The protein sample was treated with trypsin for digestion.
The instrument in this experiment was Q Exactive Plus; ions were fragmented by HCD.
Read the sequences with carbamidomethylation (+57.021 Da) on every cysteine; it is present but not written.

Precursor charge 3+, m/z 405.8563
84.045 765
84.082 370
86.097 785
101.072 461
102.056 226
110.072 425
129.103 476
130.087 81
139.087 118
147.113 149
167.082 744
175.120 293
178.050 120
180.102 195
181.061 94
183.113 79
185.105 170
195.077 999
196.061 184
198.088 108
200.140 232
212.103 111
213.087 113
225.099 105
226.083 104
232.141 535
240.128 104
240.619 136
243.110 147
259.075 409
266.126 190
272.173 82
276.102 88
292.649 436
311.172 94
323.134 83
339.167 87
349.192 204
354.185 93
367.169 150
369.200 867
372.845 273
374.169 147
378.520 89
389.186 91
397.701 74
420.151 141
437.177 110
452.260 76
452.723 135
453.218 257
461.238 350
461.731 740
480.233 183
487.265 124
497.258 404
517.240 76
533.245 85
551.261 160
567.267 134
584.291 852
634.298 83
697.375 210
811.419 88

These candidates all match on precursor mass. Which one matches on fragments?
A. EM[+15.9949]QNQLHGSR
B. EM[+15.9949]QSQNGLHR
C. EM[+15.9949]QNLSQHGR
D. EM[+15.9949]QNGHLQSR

Candidate C.

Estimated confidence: 99%
Fragment annotation:
ion	m/z
immonium E-H2O	84.045
immonium L/I	86.097
immonium Q	101.072
a1	102.056
immonium H	110.072
y1	175.120
y3(2+)	185.105
b2-CH4SO	213.087
y2	232.141
y4-NH3(2+)	240.619
int. QN	243.110
b2-H2O	259.075
int. QH	266.126
int. M[+15.9949]Q	276.102
y5(2+)	292.649
y6(2+)	349.192
y3	369.200
y7-NH3(2+)	397.701
y8-H2O(2+)	461.238
y8-NH3(2+)	461.731
y4-NH3	480.233
y4	497.258
y5-NH3	567.267
y5	584.291
y6	697.375
y7	811.419